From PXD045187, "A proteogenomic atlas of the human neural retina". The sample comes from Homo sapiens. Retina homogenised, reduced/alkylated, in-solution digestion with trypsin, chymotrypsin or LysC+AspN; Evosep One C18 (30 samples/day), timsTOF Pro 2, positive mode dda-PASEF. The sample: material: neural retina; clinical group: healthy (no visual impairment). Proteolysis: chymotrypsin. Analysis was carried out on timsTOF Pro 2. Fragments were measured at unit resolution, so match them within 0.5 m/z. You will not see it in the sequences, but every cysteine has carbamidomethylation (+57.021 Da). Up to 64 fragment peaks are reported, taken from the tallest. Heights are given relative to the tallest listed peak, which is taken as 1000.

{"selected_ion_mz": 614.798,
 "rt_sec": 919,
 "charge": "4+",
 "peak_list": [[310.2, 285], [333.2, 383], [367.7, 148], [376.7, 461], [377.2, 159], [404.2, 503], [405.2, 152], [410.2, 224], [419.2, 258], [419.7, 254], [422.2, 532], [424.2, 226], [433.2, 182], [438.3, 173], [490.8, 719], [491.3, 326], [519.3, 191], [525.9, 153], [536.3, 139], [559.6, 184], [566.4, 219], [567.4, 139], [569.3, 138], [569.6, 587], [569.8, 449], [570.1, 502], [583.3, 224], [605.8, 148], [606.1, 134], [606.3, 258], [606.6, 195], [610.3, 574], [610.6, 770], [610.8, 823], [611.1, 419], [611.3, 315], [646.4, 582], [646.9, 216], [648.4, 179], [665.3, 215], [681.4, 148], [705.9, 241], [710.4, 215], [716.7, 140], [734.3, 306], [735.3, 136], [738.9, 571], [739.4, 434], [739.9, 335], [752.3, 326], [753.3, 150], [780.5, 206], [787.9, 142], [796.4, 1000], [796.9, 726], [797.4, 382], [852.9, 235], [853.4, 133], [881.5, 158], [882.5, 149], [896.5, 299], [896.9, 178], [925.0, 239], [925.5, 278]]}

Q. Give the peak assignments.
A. {"y2 +KY": 310.2, "y3 +K": 438.3, "y4 +K": 566.4, "y5 +D": 681.4, "y6 +V": 780.5, "y7 +T": 881.5, "y11 2+": 646.4, "y12 2+ +Q": 710.4, "y13 2+ +G": 738.9, "y14 2+ +D": 796.4, "y15 2+ +L": 852.9, "y16 2+ +S": 896.5, "y17 2+ +G": 925.0, "b3 +HFH": 422.2, "b5 +WG": 665.3, "b5 2+": 333.2, "b6 +S": 752.3, "b6 2+": 376.7, "b7 2+ +L": 433.2, "b8 2+ +D": 490.8, "b9 2+ +G": 519.3, "b10 2+ +Q": 583.3, "p-H2O 4+": 610.6, "b6 isotope": 753.3}

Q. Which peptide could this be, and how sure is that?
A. HFHWGSLDGQGSEHTVDKKKY
Match confidence: confident, 99%
Also possible: nothing close

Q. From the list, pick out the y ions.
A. y2, y3, y4, y5, y6, y7, y11, y12, y13, y14, y15, y16 and y17.

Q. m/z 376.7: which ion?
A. The peak at m/z 376.7 comes from b6 2+, that is, the first 6 residues (HFHWGS), charge 2+.